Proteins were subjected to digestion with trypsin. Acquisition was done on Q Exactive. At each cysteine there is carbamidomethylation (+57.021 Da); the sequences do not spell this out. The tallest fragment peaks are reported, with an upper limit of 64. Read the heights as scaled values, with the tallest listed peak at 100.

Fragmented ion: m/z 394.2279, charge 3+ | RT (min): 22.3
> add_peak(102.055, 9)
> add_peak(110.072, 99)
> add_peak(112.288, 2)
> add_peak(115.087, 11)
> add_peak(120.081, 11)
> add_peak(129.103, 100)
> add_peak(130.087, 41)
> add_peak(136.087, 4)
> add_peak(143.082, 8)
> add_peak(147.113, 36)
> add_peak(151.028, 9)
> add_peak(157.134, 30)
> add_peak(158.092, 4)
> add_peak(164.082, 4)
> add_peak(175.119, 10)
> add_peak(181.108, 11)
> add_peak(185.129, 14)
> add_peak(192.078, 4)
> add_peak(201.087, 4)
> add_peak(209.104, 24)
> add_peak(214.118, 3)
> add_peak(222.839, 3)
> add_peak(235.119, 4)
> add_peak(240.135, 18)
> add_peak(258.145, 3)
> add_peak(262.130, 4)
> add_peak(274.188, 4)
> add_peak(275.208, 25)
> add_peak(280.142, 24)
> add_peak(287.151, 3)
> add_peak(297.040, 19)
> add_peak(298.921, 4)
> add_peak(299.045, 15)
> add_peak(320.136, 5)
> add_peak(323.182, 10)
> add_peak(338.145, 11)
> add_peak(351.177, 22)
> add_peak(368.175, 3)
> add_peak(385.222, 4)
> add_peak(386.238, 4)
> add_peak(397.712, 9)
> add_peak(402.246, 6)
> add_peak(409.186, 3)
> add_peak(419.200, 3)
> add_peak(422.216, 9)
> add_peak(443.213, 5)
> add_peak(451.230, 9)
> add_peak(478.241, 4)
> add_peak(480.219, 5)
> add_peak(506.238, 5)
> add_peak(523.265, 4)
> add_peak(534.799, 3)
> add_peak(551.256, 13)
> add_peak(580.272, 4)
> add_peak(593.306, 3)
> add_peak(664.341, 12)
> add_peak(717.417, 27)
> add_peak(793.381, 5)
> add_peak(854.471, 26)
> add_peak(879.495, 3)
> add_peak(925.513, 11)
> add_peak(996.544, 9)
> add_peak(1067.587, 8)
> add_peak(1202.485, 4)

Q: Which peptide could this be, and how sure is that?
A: LAAAHAEIEKK
Match probability: 99%
Competing matches: none close

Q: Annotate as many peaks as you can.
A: y1-H2O at 129.103; imm H at 110.072; y1-NH3 at 130.087; y1 at 147.113; a2 at 157.134; y6 at 717.417; y7 at 854.471; y2 at 275.208; internal-AH at 209.104; internal-AAH at 280.142; internal-AAAH at 351.177; internal-EK-H2O at 240.135; b2 at 185.129; b7 at 664.341; y8 at 925.513; internal-AA-CO at 115.087; internal-AH-CO at 181.108; internal-HAE at 338.145; y9 at 996.544; imm E at 102.055; internal-HAEI at 451.230; internal-AA at 143.082; y10 at 1067.587; internal-HAE-H2O at 320.136; internal-AEIE at 443.213; internal-AE at 201.087; y3-H2O at 386.238; internal-AHAE at 409.186; internal-AAA at 214.118; internal-EK at 258.145

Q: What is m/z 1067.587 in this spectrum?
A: m/z 1067.587 is y10: the last 10 residues (AAAHAEIEKK), charge 1+.

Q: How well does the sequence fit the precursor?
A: With a calculated m/z of 394.2277, the error comes to +0.6 ppm.

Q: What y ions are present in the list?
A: y1, y2, y6, y7, y8, y9 and y10.

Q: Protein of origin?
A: Pyruvate, phosphate dikinase (ppdK, S6A7V9, Treponema pedis), residues 886 to 896.